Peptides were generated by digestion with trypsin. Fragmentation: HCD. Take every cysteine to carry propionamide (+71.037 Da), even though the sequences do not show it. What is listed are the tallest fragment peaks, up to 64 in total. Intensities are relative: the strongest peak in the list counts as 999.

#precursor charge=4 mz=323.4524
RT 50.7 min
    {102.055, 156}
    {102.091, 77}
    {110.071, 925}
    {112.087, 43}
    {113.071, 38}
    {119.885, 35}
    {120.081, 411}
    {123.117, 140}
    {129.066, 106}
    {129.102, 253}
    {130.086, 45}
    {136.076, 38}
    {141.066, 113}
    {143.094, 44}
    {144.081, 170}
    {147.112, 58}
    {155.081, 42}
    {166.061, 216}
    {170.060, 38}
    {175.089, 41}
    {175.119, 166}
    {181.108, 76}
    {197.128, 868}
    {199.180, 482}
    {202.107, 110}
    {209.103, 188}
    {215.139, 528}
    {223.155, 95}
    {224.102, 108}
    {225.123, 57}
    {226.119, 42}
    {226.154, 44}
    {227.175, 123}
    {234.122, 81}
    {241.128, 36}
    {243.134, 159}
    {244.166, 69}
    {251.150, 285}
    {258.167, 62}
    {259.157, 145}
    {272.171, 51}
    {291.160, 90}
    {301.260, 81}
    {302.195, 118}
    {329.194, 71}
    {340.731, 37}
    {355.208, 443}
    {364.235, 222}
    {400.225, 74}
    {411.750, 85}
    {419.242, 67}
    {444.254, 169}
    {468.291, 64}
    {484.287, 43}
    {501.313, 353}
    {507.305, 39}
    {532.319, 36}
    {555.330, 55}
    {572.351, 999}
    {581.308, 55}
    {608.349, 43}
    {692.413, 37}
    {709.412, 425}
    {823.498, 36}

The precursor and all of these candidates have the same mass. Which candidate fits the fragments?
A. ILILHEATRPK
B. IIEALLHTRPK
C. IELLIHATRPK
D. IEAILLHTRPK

IELLIHATRPK, candidate C.

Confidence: confident
Peaks accounted for:
102.055	imm E
110.071	imm H
112.087	imm R-NH3
129.102	y1-H2O
130.086	y1-NH3
147.112	y1
181.108	HA-CO internal
199.180	LL-CO internal
209.103	HA internal
215.139	a2
223.155	IH-CO internal
225.123	b2-H2O
226.154	y2-H2O
227.175	LL internal
243.134	b2
244.166	y2
251.150	IH internal
329.194	ATR internal
355.208	y6++
364.235	LIH internal
411.750	y7++
468.291	y8++
484.287	y4-NH3
501.313	y4
555.330	y5-NH3
572.351	y5
709.412	y6